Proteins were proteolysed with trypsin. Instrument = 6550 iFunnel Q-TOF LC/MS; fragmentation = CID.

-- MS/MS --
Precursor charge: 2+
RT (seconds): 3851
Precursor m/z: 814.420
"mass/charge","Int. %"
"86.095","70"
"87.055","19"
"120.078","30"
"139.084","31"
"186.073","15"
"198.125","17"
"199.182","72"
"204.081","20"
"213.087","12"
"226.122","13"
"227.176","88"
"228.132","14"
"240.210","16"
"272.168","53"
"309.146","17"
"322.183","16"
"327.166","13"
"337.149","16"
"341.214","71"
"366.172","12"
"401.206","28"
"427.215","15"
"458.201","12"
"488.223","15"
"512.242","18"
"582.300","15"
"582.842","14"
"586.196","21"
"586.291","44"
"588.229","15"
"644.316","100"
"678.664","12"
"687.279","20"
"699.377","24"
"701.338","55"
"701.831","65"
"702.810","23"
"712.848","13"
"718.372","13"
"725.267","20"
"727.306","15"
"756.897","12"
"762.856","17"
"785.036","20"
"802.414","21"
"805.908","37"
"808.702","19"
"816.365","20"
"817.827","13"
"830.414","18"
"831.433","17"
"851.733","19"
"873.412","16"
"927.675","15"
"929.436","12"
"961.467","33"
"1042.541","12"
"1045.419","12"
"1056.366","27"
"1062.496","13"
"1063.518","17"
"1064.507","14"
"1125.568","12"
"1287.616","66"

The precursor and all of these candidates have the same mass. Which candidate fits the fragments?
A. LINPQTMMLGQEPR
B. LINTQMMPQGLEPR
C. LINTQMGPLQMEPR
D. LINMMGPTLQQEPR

Option: A; peptide: LINPQTMMLGQEPR. Matching the b and y ions to the spectrum gives 12 for A, 7 for B, 6 for C and 6 for D.

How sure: near certain, 99%
Explained peaks: 86.095 Imm-L/I, 87.055 Imm-N, 199.182 a2, 227.176 b2, 228.132 IN internal, 272.168 y2, 327.166 PQT internal, 341.214 b3, 512.242 y4-NH3, 586.291 y5, 644.316 y11++, 699.377 y6, 701.338 y12++, 805.908 parent-NH3++, 830.414 y7, 961.467 y8, 1042.541 b9, 1062.496 y9, 1287.616 y11